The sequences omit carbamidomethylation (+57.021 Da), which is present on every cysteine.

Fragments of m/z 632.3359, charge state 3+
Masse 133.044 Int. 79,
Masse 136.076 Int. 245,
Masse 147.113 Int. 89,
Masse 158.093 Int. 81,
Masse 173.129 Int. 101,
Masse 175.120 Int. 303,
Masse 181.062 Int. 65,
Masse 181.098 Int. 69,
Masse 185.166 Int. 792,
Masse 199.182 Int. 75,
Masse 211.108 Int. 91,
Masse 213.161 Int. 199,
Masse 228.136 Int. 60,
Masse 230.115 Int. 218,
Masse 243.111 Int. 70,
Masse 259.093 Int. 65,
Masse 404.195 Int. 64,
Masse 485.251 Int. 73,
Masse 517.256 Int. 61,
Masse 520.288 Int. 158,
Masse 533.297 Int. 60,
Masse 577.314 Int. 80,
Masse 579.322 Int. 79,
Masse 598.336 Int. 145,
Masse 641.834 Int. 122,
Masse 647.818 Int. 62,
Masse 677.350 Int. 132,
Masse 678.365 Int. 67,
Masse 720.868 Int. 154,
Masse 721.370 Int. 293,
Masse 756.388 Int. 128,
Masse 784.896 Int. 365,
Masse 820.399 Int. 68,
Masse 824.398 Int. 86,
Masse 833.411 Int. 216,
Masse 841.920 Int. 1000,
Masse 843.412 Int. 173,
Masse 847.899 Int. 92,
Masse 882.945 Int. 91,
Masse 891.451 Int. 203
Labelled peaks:
175.120: y1
485.251: y3
598.336: y4
520.288: y8(2+)
641.834: y10(2+)
677.350: y11(2+)
720.868: y12(2+)
756.388: y13(2+)
784.896: y14(2+)
841.920: y15(2+)
891.451: y16(2+)
213.161: b2
158.093: y1-NH3
833.411: y15-NH3(2+)
882.945: y16-NH3(2+)
185.166: a2
230.115: internal-ASA
243.111: internal-NGA
136.076: Imm-Y
Interpretation: LVNGASANEGRVEIFYR (prob. 0.99)
PTMs: none; Precursor mass error: +8.5 ppm; Backbone bonds with an ion: 11 of 16; Protein match: Galectin-3-binding protein (Lgals3bp, Q07797); Position in protein: 26-42; Taxon: Mus musculus; Neutral mass: 1893.986 Da

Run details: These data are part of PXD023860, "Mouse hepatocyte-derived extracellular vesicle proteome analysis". The sample was obtained from Mus musculus. The sample: strain: AML12; material: extracellular vesicles from hepatocyte conditioned medium; genotype: wild type; medium: serum-free medium; time: 48 h conditioning; extract: ultracentrifugation EV pellet. The proteins underwent trypsin digestion. The instrument was Q Exactive.